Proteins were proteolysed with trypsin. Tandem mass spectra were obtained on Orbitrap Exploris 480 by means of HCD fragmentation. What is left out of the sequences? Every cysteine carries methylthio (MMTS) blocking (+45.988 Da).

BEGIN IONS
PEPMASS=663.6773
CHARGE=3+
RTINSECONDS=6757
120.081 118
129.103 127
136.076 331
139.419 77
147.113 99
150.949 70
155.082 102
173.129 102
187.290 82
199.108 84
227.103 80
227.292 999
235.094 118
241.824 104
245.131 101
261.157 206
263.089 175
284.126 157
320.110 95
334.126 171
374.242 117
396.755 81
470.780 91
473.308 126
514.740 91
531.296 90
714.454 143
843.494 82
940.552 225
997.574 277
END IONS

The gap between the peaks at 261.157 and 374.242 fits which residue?
The gap amounts to 113.085; the matching residue is leucine or isoleucine (L/I) at residue mass 113.084.

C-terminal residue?
It is lysine (K).

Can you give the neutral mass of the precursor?
Applying (m/z − 1.00728) × 3 yields 1988.010 Da.

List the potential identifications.
LCAVMLDTVGPELQVINK
Posterior probability: 0.99

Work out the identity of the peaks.
y9 = 997.574 | y8 = 940.552 | y2 = 261.157 | b2 = 263.089 | b3 = 334.126 | GPE internal = 284.126 | y6 = 714.454 | y1-H2O = 129.103 | y4 = 473.308 | a2 = 235.094 | y3 = 374.242 | y1 = 147.113 | CAV internal = 320.110 | y8++ = 470.780 | y7 = 843.494

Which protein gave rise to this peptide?
Pyruvate kinase (At2g36580, Q9SJQ0), residues 86 to 103 (not unique: other genes encoding it, 6).

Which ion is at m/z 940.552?
For m/z 940.552, the assignment is y8: the last 8 residues (PELQVINK), charge 1+.

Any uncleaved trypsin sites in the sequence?
None.

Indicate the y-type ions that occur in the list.
y1, y2, y3, y4, y6, y7, y8 and y9.